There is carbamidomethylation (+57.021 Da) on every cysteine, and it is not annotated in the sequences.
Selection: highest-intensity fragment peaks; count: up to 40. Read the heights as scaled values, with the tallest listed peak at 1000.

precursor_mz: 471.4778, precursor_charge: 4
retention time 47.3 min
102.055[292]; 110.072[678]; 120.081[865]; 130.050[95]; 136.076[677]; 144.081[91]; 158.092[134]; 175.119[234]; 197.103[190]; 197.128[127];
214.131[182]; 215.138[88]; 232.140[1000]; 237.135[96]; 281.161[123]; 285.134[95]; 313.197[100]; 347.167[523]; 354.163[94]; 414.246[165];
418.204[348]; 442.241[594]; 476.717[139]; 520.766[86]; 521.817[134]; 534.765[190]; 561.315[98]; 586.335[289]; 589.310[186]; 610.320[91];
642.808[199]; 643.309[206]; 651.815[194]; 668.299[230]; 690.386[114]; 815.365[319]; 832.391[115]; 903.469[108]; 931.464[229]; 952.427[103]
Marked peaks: 175.12 y(1) +R | 232.14 y(2) +G | 347.17 y(3) +D | 418.20 y(4) +A | 668.30 y(6) +SY | 815.37 y(7) +F | 952.43 y(8) +H | 476.72 y(8)^2 | 214.13 b(2) +GR | 313.20 b(3) +V | 442.24 b(4) +E | 589.31 b(5) +F | 832.39 b(7) +EN | 931.46 b(8) +V | 534.77 b(9)^2 +H | 651.82 b(11)^2 +FS | 158.09 y(1)-NH3 | 197.10 b(2)-NH3 | 642.81 b(11)-H2O^2 | 414.25 a(4) | 561.32 a(5) | 903.47 a(8) | 237.14 internal-VH | 285.13 internal-HF | 102.06 Imm-E | 110.07 Imm-H | 120.08 Imm-F | 136.08 Imm-Y | 643.31 b(11)-H2O^2 13C
Assignment: GRVEFENVHFSYADGR
Estimated probability: 0.99
Monoisotopic mass: 1881.8758 Da
Mass error: +3.3 ppm
Stretches of unproven order: G1-R2, E6-N7

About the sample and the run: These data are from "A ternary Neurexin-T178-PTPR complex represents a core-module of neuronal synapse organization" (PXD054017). Organisms in this study: Mus musculus and Rattus norvegicus. The sample: genotype: T178B knockdown (shRNA); treatment: affinity purification with anti-PTPRS; method: Q Exactive HF-X, HCD top25. Peptides were generated by digestion with trypsin.